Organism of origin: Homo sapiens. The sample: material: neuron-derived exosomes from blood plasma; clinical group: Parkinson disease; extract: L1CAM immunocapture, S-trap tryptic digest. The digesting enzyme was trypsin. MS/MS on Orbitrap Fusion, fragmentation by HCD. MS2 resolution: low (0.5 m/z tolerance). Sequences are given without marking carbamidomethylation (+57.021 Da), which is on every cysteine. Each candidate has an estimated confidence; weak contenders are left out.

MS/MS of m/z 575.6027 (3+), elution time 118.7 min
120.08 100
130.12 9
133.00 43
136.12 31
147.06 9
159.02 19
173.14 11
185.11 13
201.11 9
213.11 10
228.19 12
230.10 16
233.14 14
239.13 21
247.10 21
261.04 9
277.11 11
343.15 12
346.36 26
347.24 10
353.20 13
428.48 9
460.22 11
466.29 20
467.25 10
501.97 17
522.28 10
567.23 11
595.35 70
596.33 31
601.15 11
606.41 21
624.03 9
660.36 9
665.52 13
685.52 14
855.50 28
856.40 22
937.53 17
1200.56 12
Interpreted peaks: 133.00 -> y1 +N, 247.10 -> y2 +N, 239.13 -> b2 +TH, 353.20 -> b3 +N, 466.29 -> b4 +L, 595.35 -> b5 +E, 855.50 -> b7 +PY, 428.48 -> b7^2, 501.97 -> b8^2 +F, 230.10 -> y2-NH3, 343.15 -> y3-NH3, 1200.56 -> b10-H2O, 120.08 -> Imm-F, 136.12 -> Imm-Y, 596.33 -> b5 iso1
Assignment: THNLEPYFESFINN
Match confidence: 99%
Modified residues: none; Molecular formula: C79H109N19O25; Calculated monoisotopic mass: 1723.7842 Da; Precursor mass error: +1.2 ppm; Share of listed intensity explained: 58%; Backbone bonds with an ion: 8 of 13; Protein's organism: Homo sapiens; Cleavage: one end was not made by the enzyme; Residues whose order the peaks leave open: T1-H2, P6-Y7, E9-I12